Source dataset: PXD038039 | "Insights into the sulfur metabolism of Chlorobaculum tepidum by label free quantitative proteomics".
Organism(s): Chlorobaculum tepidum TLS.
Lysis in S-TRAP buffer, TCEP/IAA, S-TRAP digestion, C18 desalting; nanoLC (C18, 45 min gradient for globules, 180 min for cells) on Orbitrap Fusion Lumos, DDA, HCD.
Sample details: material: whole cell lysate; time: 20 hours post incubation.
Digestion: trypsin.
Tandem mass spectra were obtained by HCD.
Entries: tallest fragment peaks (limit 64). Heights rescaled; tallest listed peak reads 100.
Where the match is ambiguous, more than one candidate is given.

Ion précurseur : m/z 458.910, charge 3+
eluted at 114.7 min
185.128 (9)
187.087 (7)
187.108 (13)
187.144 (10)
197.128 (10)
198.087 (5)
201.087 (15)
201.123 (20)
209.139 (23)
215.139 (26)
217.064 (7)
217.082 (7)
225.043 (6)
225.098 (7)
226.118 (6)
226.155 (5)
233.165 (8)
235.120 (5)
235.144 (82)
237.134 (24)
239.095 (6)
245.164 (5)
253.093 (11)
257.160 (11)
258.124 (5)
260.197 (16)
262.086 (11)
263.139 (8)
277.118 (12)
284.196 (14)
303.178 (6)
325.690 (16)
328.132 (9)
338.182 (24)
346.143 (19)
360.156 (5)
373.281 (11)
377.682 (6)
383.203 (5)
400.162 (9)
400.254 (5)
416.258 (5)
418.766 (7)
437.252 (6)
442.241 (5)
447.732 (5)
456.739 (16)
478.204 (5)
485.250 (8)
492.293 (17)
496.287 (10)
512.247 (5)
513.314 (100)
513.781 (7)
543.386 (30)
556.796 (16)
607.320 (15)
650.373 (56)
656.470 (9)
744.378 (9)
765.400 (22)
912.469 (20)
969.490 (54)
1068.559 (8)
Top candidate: YVSLFDHPLQR - high, 99%
Modifications: none
Calculated mass: 1373.7092 Da
Explained intensity: 47%
Bond coverage: 7 of 10
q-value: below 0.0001
From protein: DNA polymerase III, epsilon subunit (dnaQ, Q8KDK8)
Taxon: Chlorobaculum tepidum
Marked peaks: y2 (303.178), y3 (416.258), y4 (513.314), y4++ (257.160), y5 (650.373), y5++ (325.690), y6 (765.400), y6++ (383.203), y7 (912.469), y7++ (456.739), y9++ (556.796), b2 (263.139), y4-NH3 (496.287), y7-H2O++ (447.732), a2 (235.144), int. VS (187.108), int. SL (201.123), int. DH-CO (225.098), int. HP (235.120), int. DH (253.093), int. FDH (400.162)
Further peaks fit a co-eluting peptide: LAEITVHVPQHDFVAR (4+), giving b2 (185.128), y4 (492.293), y5 (607.320), y6 (744.378), y8 (969.490), y9 (1068.559)